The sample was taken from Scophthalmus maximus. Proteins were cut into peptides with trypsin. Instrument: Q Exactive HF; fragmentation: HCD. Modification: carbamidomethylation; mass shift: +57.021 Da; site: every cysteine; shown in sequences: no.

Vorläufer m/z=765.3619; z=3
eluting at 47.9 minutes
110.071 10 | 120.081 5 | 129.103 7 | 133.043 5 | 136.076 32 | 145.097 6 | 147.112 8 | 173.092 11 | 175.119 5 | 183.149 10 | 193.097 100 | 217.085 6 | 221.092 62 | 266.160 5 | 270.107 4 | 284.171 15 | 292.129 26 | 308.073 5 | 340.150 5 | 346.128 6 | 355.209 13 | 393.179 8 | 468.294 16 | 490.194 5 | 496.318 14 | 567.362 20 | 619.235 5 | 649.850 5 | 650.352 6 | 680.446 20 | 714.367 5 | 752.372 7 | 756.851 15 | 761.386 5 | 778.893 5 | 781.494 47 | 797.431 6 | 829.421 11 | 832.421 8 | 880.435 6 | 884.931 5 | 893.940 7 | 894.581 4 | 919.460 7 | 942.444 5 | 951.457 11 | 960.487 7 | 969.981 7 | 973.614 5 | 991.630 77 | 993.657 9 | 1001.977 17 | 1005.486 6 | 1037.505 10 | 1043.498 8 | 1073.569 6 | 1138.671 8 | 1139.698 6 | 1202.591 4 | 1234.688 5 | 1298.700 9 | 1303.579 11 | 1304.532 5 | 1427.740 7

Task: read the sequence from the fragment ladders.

The precursor at m/z 765.3619 with charge 3+ has a neutral mass of 2293.064 Da.

y ions, from the C-terminus, starting at water plus a proton (19.018):
y1 147.112: +128.094 = K
y2 284.171: +137.059 = H
y3 355.209: +71.038 = A
y4 468.294: +113.085 = L/I
y5 567.362: +99.068 = V
y6 680.446: +113.084 = L/I
y7 781.494: +101.048 = T
y8 894.581: +113.087 = L/I
y9 991.630: +97.049 = P
y10 1138.671: +147.041 = M(+15.99)
y11 1298.700: +160.029 = C(+57.02)
y12 1427.740: +129.040 = E
From the final y ion to the full peptide (MH+): 866.33 = a stretch of undetermined residues

b ions read from the N-terminal end; the starting point is a proton (1.007):
b2 221.092: +220.085 = a gap consistent with G + Y
b3 292.129: +71.037 = A
b4 393.179: +101.050 = T

Across the two ladders, b 393.179 to the complement of y 1427.740: 474.16 = a stretch of undetermined residues

Together the steps give [220.085 Da]AT[474.16 Da]ECM[Oxidation]PLTLVLAHK, with each open stretch written as its mass. Mass does not tell L from I, so L stands for either.

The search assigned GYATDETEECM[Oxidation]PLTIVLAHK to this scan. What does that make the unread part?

The gap of 220.085 is GY, calculated 220.085.
The gap of 474.16 is DETE, calculated 474.160.
Its calculated mass is 2293.061 Da, and the precursor gives 2293.064.

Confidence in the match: secure, 99%
Peak annotations: y1 (147.112), y2 (284.171), y3 (355.209), y4 (468.294), y5 (567.362), y6 (680.446), y7 (781.494), y8 (894.581), y9 (991.630), y9^2 (496.318), y10 (1138.671), y11 (1298.700), y11^2 (649.850), y12 (1427.740), y12^2 (714.367), y13^2 (778.893), y14^2 (829.421), y15^2 (893.940), y16^2 (951.457), y17^2 (1001.977), y18^2 (1037.505), b2 (221.092), b3 (292.129), b4 (393.179), y1-18 (129.103), y2-18 (266.160), y9-18 (973.614), y15-18^2 (884.931), y16-64^2 (919.460), y16-18^2 (942.444), y17-64^2 (969.981), b5-18 (490.194), b6-18 (619.235), a2 (193.097), internal AT-28 (145.097), internal AT (173.092), internal CM[Oxidation] (308.073), internal TDE (346.128), imm H (110.071), imm C(cam) (133.043), imm Y (136.076), y11^2+i (650.352)